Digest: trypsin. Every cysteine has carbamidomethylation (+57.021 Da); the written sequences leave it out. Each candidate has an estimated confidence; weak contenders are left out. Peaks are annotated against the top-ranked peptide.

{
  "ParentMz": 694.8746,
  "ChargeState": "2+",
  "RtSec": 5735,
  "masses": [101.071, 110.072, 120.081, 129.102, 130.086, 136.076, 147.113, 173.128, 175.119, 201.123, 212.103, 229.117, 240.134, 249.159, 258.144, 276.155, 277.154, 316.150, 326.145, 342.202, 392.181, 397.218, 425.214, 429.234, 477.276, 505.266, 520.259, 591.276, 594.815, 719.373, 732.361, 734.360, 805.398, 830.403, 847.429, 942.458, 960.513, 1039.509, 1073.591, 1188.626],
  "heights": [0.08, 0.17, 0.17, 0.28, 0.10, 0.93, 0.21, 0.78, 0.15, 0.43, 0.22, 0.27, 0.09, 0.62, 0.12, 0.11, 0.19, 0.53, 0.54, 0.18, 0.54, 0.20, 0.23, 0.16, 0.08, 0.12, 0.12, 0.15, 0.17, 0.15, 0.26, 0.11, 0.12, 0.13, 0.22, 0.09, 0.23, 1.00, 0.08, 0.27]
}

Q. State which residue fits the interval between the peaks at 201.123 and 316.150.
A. The gap equals 115.027 and corresponds to aspartate (D), which has a residue mass of 115.027.

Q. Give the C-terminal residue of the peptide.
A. That is lysine (K).

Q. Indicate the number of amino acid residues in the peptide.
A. It contains 11 residues.

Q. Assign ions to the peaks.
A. 147.113 (y1 +K), 276.155 (y2 +E), 591.276 (y4 +WE), 719.373 (y5 +K), 847.429 (y6 +Q), 960.513 (y7 +I), 1073.591 (y8 +L), 1188.626 (y9 +D), 594.815 (y9^2), 201.123 (b2 +SI), 316.150 (b3 +D), 429.234 (b4 +L), 129.102 (y1-H2O), 130.086 (y1-NH3), 258.144 (y2-H2O), 830.403 (y6-NH3), 173.128 (a2), 342.202 (internal IDL), 101.071 (imm Q)

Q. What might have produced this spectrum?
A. SIDLIQKWEEK (confidence 0.99)